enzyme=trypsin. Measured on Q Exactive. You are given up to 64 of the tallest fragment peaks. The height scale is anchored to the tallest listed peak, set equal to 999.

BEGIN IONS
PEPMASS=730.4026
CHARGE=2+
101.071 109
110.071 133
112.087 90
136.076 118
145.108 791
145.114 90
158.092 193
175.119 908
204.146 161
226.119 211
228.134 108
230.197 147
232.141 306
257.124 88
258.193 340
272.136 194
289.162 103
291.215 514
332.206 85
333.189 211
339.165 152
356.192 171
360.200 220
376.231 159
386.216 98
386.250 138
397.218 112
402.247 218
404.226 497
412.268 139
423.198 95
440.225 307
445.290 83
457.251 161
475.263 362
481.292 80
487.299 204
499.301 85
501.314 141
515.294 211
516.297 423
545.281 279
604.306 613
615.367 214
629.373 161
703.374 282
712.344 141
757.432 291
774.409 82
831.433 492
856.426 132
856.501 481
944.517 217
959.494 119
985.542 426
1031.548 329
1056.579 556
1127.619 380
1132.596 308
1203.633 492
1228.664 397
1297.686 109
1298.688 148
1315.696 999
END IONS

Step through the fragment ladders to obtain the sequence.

Precursor m/z = 730.4026, charge = 2+, neutral mass = 1458.791 Da.

The y series goes from the C-terminus, and its starting value is water plus a proton (19.018):
y1 175.119: +156.101 = R
y2 289.162: +114.043 = N
y3 402.247: +113.085 = L/I
y4 501.314: +99.067 = V
y5 629.373: +128.059 = Q
y6 757.432: +128.059 = Q
y7 856.501: +99.069 = V
y8 985.542: +129.041 = E
y9 1056.579: +71.037 = A
y10 1127.619: +71.040 = A
y11 1228.664: +101.045 = T
Beyond the last y ion, up to the whole peptide (MH+): 231.13 = S with the terminal +144.10

b ladder from the N-terminus, baseline proton = 1.007:
b1 232.141: +231.134 = S with the terminal +144.10
b2 333.189: +101.048 = T
b3 404.226: +71.037 = A
b4 475.263: +71.037 = A
b5 604.306: +129.043 = E
b6 703.374: +99.068 = V
b7 831.433: +128.059 = Q
b8 959.494: +128.061 = Q

The peptide in the match is [iTRAQ4plex]-STAAEVQQVLNR, at 1458.791 Da by calculation. The ladders do not distinguish L from I.

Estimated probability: 99%
Annotated peaks: immonium Q 101.071 | immonium R-NH3 112.087 | tag ion 145.108 | y(1)-NH3 158.092 | y(1) 175.119 | a(1) 204.146 | internal VQ 228.134 | b(1) 232.141 | internal QQ 257.124 | y(2)-NH3 272.136 | y(2) 289.162 | b(2) 333.189 | internal VQQ 356.192 | a(3) 376.231 | b(3)-H2O 386.216 | y(3) 402.247 | b(3) 404.226 | b(4)-H2O 457.251 | b(4) 475.263 | y(4) 501.314 | b(5) 604.306 | y(5) 629.373 | b(6) 703.374 | y(6) 757.432 | b(7) 831.433 | y(7) 856.501 | b(8) 959.494 | y(8) 985.542 | y(9) 1056.579 | y(10) 1127.619 | y(11) 1228.664